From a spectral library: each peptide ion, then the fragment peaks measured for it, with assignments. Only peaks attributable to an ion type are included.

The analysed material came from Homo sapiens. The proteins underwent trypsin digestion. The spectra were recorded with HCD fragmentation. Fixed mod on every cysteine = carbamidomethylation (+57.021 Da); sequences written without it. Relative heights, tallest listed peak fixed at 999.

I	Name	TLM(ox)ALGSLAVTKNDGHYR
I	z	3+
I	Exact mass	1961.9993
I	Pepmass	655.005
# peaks
136.076 : 63 "immonium Y"; 175.118 : 101 "y1"; 187.143 : 999 "a2"; 191.085 : 109 "internal M(ox)A-CO";
215.138 : 280 "b2"; 219.079 : 154 "internal M(ox)A"; 261.128 : 53 "internal LM(ox)"; 329.179 : 126 "internal ALGS";
332.162 : 128 "internal LM(ox)A"; 362.173 : 183 "b3"; 433.210 : 110 "b4"; 532.265 : 96 "y4";
633.672 : 97 "parent-CH4SO+++"; 637.338 : 107 "y11++"; 709.360 : 409 "y13++"; 761.329 : 131 "y6";
765.904 : 319 "y14++"; 801.421 : 306 "y15++"; 801.920 : 391 "y15++ 13C"; 842.942 : 142 "y16-CH4SO++";
874.938 : 350 "y16++"; 889.428 : 103 "y7"; 990.470 : 251 "y8"; 1089.543 : 117 "y9"
Probability: 99%

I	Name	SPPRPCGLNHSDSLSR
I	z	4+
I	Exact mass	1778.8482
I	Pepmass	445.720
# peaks
110.072 : 810 "immonium H"; 112.087 : 46 "immonium R-NH3"; 157.097 : 892 "a2"; 158.093 : 62 "y1-NH3";
175.119 : 231 "y1"; 185.092 : 206 "b2"; 195.113 : 78 "internal PP"; 245.125 : 66 "y2-NH3";
254.161 : 227 "internal PR"; 262.151 : 60 "y2"; 392.191 : 101 "y7-H2O++"; 401.196 : 192 "y7++";
423.961 : 65 "y15++++"; 458.217 : 104 "y8++"; 462.267 : 383 "y4"; 532.595 : 999 "y14+++";
564.946 : 73 "y15+++"; 568.265 : 124 "internal PRPCG"; 577.295 : 455 "y5"; 646.315 : 65 "y6-H2O";
663.300 : 49 "y12-NH3++"; 664.327 : 753 "y6"; 671.812 : 71 "y12++"; 681.351 : 138 "internal PRPCGL";
801.385 : 133 "y7"; 915.425 : 76 "y8"
Probability: 99%

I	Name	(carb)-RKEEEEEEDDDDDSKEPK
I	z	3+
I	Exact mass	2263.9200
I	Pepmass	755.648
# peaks
129.102 : 329 "y1-H2O"; 147.113 : 150 "y1"; 198.124 : 65 "internal SK-H2O"; 200.114 : 174 "b1";
216.135 : 105 "internal SK"; 226.156 : 128 "y2-H2O"; 231.062 : 89 "internal DD"; 231.098 : 65 "internal EE-CO";
241.082 : 229 "internal EE-H2O"; 244.166 : 999 "y2"; 259.093 : 250 "internal EE"; 355.198 : 325 "y3-H2O";
409.697 : 116 "y7++"; 460.204 : 105 "internal DSKE"; 467.212 : 64 "y8++"; 478.703 : 102 "b7-NH3++";
487.216 : 160 "b7++"; 569.268 : 62 "b4-NH3"; 586.296 : 125 "b4"; 588.337 : 219 "y5";
658.249 : 63 "b10-NH3++"; 697.325 : 99 "b5-H2O"; 698.312 : 170 "b5-NH3"; 703.364 : 166 "y6";
715.338 : 190 "b5"; 749.977 : 130 "parent-NH3+++"; 818.390 : 210 "y7"; 827.358 : 126 "b6-NH3";
844.380 : 152 "b6"; 933.419 : 126 "y8"; 956.400 : 163 "b7-NH3"; 973.429 : 169 "b7";
1002.883 : 164 "b16-NH3++"; 1048.447 : 145 "y9"; 1163.472 : 352 "y10"; 1275.488 : 63 "y11-NH3";
1292.518 : 154 "y11"
Probability: 99%